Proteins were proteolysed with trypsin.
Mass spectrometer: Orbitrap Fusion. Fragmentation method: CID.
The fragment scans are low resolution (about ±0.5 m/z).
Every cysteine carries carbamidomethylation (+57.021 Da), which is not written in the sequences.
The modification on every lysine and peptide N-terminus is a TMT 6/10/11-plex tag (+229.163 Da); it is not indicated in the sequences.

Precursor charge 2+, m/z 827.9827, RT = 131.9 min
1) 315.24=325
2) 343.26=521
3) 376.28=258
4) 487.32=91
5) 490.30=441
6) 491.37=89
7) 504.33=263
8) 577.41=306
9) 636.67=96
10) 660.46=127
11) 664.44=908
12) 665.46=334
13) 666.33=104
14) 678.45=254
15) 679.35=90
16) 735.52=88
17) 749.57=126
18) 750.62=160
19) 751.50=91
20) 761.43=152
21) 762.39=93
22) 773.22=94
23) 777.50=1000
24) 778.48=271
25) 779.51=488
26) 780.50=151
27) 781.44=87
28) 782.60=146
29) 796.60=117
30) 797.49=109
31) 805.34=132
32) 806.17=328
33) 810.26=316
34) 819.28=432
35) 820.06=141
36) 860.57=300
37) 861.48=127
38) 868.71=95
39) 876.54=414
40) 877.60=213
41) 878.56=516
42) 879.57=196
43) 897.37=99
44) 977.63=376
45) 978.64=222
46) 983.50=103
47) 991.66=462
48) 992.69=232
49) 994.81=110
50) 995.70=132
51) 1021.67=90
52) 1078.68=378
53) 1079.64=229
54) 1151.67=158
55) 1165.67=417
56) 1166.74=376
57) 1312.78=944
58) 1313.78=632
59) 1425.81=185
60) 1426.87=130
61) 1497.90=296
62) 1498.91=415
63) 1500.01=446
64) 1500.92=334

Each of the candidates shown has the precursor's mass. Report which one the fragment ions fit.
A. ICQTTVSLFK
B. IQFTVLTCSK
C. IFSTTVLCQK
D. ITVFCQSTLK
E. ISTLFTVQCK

IFSTTVLCQK, listed as C. Looking at matched b and y ions, we get 4 for A, 3 for B, 17 for C, 6 for D and 5 for E.

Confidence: 99%
Peaks accounted for:
777.50,y4
1312.78,y9
664.44,y3
1313.78,y9 M+1
343.26,b1
878.56,b6
779.51,b5
991.66,b7
490.30,b2
819.28,prec-H2O²⁺
1165.67,y8
876.54,y5
1078.68,y7
977.63,y6
1166.74,y8 M+1
665.46,y3 M+1
315.24,a1
577.41,b3
860.57,b6-H2O
778.48,y4 M+1
504.33,y2
376.28,y1
678.45,b4
992.69,b7 M+1
1079.64,y7 M+1
978.64,y6 M+1
877.60,y5 M+1
879.57,b6 M+1
1151.67,b8
761.43,b5-H2O
780.50,b5 M+1
660.46,b4-H2O
861.48,b6-H2O M+1
762.39,b5-H2O M+1
487.32,y2-NH3
679.35,b4 M+1
491.37,b2 M+1